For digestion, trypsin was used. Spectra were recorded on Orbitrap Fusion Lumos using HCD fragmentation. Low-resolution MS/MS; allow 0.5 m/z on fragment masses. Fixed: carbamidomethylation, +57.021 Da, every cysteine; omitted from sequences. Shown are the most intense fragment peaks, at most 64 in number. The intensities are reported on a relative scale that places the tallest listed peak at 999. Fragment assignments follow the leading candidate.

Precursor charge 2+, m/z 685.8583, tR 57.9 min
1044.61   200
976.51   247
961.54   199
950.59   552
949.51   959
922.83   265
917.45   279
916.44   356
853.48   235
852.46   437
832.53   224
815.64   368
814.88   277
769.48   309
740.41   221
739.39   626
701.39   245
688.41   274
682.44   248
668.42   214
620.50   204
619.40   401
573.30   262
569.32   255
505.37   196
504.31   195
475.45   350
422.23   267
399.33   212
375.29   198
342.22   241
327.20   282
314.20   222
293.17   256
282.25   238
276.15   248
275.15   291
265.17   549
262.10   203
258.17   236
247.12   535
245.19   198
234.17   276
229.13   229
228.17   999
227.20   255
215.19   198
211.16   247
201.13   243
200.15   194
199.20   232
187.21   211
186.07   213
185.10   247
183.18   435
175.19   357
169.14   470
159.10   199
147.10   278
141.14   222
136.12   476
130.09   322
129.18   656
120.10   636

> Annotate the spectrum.
147.10 -> y1 +K | 275.15 -> y2 +Q | 422.23 -> y3 +M(+15.99) | 569.32 -> y4 +F | 682.44 -> y5 +L | 769.48 -> y6 +S | 916.44 -> y7 +F | 1044.61 -> y8 +Q | 228.17 -> b2 +IN | 327.20 -> b3 +V | 949.51 -> b8 | 129.18 -> y1-H2O | 258.17 -> y2-NH3 | 211.16 -> b2-NH3 | 120.10 -> F immonium | 950.59 -> b8 13C

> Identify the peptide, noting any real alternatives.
{"INVQFSLFM(+15.99)QK": "99%"}

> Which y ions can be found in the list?
y1, y2, y3, y4, y5, y6, y7 and y8.